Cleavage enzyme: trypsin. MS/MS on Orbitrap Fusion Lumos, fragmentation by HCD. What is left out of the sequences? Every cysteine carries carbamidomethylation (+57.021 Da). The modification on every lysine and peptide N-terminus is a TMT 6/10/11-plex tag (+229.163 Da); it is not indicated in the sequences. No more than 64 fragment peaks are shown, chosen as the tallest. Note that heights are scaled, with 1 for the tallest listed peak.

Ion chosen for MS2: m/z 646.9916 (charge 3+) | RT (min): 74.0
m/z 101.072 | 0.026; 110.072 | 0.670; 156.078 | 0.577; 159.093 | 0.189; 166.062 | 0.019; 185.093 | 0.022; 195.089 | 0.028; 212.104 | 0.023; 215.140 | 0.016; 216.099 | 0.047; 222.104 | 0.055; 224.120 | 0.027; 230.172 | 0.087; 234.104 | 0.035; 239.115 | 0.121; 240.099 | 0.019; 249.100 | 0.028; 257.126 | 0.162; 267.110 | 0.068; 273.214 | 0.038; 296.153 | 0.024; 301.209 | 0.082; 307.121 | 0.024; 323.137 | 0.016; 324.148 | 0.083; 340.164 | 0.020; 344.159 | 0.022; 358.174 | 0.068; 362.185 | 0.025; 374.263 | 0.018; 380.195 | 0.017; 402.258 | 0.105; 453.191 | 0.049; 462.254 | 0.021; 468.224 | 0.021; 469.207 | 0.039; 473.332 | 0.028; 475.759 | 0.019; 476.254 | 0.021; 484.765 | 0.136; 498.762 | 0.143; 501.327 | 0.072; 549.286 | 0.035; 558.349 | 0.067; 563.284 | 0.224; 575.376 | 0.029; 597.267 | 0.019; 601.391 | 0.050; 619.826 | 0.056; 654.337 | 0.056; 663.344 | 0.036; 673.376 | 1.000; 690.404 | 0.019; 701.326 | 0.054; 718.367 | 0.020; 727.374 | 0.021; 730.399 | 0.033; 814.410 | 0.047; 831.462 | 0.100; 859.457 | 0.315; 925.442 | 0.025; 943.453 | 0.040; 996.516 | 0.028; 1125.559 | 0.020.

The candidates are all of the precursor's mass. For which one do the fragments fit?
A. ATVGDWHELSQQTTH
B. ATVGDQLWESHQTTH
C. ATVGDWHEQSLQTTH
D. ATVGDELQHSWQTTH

Result: A, ATVGDWHELSQQTTH.

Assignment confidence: confident
Assigned peaks:
156.078	y1
257.126	y2
358.174	y3
701.326	y6
814.410	y7
943.453	y8
301.209	b1
402.258	b2
501.327	b3
558.349	b4
673.376	b5
859.457	b6
996.516	b7
498.762	b7(2+)
1125.559	b8
563.284	b8(2+)
619.826	b9(2+)
663.344	b10(2+)
727.374	b11(2+)
239.115	y2-18
340.164	y3-18
468.224	y4-18
469.207	y4-17
597.267	y5-17
925.442	y8-18
654.337	b10-18(2+)
718.367	b11-18(2+)
273.214	a1
374.263	a2
473.332	a3
831.462	a6
216.099	internal SQ
249.100	internal HE-18
267.110	internal HE
296.153	internal WH-28
324.148	internal WH
344.159	internal SQQ
362.185	internal HEL-18
380.195	internal HEL
453.191	internal WHE
101.072	imm. Q
110.072	imm. H
159.093	imm. W
230.172	whole tag